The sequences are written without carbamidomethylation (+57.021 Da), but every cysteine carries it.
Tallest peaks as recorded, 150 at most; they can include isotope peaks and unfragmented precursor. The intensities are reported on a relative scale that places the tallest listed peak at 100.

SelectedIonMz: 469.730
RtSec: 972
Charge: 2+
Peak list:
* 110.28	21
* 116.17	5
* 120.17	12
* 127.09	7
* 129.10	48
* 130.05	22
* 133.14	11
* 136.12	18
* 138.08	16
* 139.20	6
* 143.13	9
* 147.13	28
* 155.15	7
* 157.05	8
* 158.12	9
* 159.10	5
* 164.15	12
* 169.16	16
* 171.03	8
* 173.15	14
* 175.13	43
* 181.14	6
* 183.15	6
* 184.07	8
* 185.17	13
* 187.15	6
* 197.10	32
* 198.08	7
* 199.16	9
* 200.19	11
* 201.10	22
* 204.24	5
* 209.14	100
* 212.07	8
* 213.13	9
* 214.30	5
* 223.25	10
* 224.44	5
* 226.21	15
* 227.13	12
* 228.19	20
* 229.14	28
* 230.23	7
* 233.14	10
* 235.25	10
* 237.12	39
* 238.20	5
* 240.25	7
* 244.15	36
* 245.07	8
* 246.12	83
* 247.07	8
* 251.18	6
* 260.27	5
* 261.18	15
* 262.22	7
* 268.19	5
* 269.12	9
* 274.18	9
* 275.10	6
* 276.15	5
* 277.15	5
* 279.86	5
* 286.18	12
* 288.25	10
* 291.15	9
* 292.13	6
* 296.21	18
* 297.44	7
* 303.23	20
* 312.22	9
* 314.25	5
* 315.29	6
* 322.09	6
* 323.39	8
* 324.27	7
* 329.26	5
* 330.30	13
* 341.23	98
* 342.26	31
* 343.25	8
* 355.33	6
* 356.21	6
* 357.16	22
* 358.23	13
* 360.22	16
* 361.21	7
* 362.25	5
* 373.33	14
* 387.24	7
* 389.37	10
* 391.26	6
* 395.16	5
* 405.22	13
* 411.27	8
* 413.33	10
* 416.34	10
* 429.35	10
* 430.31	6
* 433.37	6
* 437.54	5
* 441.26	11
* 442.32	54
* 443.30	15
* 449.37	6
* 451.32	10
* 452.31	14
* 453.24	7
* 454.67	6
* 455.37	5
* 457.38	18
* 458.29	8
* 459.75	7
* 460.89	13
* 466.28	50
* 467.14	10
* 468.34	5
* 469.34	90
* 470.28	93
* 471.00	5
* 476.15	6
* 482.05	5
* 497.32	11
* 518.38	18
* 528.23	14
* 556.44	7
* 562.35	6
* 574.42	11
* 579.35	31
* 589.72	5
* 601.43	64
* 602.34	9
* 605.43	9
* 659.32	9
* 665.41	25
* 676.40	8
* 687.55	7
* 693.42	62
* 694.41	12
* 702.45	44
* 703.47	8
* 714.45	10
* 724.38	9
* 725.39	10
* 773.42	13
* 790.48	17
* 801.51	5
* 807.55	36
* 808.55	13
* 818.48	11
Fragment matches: y_1 175.13 | y_2 303.23 | y_3 466.28 | y_4 579.35 | y_5 693.42 | y_6 807.55 | b_2 246.12 | b_3 360.22 | y_1-NH3 158.12 | y_2-NH3 286.18 | y_4-NH3 562.35 | y_5-NH3 676.40 | b_2-H2O 228.19 | b_2-NH3 229.14 | parent-H2O(2+) 460.89 | Y immonium 136.12 | y_3 isotope 467.14 | y_5 isotope 694.41 | y_6 isotope 808.55
Possible sequences:
#1 MNNLYQR	0.99
PTMs: none
Chemical formula: C39H63N13O12S
Calculated mass: 937.4440 Da
Bond coverage: 6 of 6
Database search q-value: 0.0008

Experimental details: Sampled organism(s): Buchnera aphidicola str. APS (Acyrthosiphon pisum). The proteins underwent trypsin digestion. Measurements were performed with Orbitrap Fusion as the instrument. Fragment masses are of low resolution, good to about 0.5 m/z.